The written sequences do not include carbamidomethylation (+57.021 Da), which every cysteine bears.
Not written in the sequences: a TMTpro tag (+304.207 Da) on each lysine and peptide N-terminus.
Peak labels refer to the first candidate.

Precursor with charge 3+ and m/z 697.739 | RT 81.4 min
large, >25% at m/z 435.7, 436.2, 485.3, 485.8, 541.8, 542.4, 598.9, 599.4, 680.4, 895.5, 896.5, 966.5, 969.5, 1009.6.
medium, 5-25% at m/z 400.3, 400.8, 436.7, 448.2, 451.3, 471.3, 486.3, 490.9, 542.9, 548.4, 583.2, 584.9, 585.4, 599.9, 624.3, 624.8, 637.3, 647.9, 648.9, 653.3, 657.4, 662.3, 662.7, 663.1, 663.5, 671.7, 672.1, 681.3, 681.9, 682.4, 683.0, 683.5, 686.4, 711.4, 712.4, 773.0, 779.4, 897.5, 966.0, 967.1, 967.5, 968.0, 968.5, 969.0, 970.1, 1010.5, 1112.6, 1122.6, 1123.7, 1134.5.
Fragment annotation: 711.4 y6, 895.5 y8 +PS, 448.2 y8^2, 1009.6 y9 +N, 1122.6 y10 +L, 662.3 b3 +PLF, 435.7 b5^2 +HA, 969.5 b6 +V, 485.3 b6^2, 541.8 b7^2 +L, 598.9 b8^2 +N, 681.9 b10-18^2, 712.4 y6+i, 896.5 y8+i, 1010.5 y9+i, 1123.7 y10+i
Sequence: PLFHAVLNPSPPLTQR
Match confidence: 90%
Alternative assignments: none close
Modified residues: only the fixed ones
Formula: C91[13C]7H156N24[15N]2O24
Calculated mass: 2090.1961 Da
Matched intensity: 42%
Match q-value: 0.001
Taxon: Streptomyces formicae
Residues the ladder does not order: P1-F3, H4-A5, P9-S10, P11-R16

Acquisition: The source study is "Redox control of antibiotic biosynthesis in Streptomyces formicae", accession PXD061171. Material from Streptomyces formicae was analysed. The sample: material: whole-cell biomass; medium: SFM agar; time: 5 days growth. The digesting enzyme was trypsin. Setup: Orbitrap Eclipse, CID. The fragment scans are low resolution (about ±0.5 m/z).